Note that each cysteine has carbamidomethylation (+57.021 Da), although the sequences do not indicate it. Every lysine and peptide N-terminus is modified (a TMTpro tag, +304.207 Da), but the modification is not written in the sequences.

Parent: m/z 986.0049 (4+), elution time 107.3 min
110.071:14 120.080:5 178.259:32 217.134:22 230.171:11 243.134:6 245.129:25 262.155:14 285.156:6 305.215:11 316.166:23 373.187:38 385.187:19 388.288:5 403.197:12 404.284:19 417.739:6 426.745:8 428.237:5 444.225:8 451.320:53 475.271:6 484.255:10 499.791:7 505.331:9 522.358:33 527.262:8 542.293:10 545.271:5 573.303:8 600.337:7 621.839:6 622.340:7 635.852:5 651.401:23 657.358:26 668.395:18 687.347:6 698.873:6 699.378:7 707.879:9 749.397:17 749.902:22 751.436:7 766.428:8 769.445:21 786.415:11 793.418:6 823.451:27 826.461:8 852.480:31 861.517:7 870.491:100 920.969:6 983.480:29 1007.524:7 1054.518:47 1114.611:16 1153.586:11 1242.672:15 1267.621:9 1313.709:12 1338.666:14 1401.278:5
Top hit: VTYTTPFQATTSSLEAVPFASVANVACGDEAK
Match confidence: 90%
Molecular formula: C162[13C]14H276N38[15N]4O57S
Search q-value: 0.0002
Taxon: Mus musculus
Observed mass: 3939.990 Da
Order taken from the database: P6-F7, T10-V22
Annotation:
b5+: 870.491
y1+: 451.320
y7+: 1054.518
int. PFQ: 373.187
y2+: 522.358
b5-H2O+: 852.480
y6+: 983.480
y5+: 823.451
int. PF: 245.129
y3+: 651.401
int. PFA: 316.166
int. PF-CO: 217.134
b4+: 769.445
b1+: 404.284
b3+: 668.395
y4-NH3+: 749.397
b7+: 1114.611
b8+: 1242.672
y10+: 1338.666
int. PFAS: 403.197
b9+: 1313.709
whole tag: 305.215
y8+: 1153.586
b2+: 505.331
y9+: 1267.621
y4+: 766.428
int. PFASVA: 573.303
int. PFQA: 444.225
b4-H2O+: 751.436
int. LE: 243.134
int. VAN: 285.156
int. PFQAT: 545.271
immonium F: 120.080

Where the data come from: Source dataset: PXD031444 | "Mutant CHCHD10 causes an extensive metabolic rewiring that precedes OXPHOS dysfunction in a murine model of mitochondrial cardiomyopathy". Origin (species): Mus musculus. Experimental condition: material: heart. Cleavage enzyme: trypsin. Fragmentation by HCD; spectra measured on Orbitrap Fusion Lumos.